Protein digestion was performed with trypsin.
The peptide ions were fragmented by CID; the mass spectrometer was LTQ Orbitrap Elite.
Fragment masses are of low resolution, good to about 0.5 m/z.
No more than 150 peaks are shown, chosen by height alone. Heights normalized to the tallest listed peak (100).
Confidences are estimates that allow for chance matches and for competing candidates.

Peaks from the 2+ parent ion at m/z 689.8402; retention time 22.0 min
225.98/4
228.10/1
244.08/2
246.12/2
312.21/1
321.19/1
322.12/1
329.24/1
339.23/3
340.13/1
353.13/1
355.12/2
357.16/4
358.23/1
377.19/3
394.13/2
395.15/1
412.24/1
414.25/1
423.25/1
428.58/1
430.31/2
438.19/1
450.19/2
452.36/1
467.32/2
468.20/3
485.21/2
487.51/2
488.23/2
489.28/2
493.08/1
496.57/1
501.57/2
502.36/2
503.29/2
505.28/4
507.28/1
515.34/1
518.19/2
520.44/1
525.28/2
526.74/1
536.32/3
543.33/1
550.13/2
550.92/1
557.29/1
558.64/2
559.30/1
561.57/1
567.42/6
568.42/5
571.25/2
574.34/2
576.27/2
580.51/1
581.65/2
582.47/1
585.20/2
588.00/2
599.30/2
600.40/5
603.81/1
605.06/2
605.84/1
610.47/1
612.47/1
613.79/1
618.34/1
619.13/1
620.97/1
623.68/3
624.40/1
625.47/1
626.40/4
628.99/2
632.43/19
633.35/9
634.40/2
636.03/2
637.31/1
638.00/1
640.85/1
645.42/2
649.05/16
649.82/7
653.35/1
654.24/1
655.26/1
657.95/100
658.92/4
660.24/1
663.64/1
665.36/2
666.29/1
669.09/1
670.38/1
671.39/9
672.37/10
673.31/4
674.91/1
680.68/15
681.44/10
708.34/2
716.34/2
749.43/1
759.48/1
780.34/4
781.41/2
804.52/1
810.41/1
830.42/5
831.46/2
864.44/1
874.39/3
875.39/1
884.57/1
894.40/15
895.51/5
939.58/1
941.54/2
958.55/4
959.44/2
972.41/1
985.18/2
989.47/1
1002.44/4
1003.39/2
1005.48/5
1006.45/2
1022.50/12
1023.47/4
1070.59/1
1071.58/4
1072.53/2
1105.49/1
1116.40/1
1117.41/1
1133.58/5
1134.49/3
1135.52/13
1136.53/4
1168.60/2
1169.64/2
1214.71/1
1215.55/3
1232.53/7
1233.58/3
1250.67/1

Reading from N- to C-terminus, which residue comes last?
Lysine, symbol K.

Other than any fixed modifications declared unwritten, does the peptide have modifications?
Yes. Modification list: oxidation on M6.

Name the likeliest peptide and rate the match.
DKLQNM(ox)GAQMVK
Posterior probability: 90%

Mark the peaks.
y2	246.12
y3	377.19
y4	505.28
y6	633.35
y7	780.34
y8	894.40
y9	1022.50
y10	1135.52
y11²⁺	632.43
b3	357.16
b4	485.21
b5	599.30
b8	874.39
b9	1002.44
b10	1133.58
b11	1232.53
y9-NH3	1005.48
b3-H2O	339.23
b4-NH3	468.20
b11-NH3	1215.55
p-H2O²⁺	680.68
b3 M+1	358.23
y6 M+1	634.40
y7 M+1	781.41
b8 M+1	875.39
y8 M+1	895.51
b9 M+1	1003.39
y9-NH3 M+1	1006.45
y9 M+1	1023.47
b10 M+1	1134.49
y10 M+1	1136.53
b11 M+1	1233.58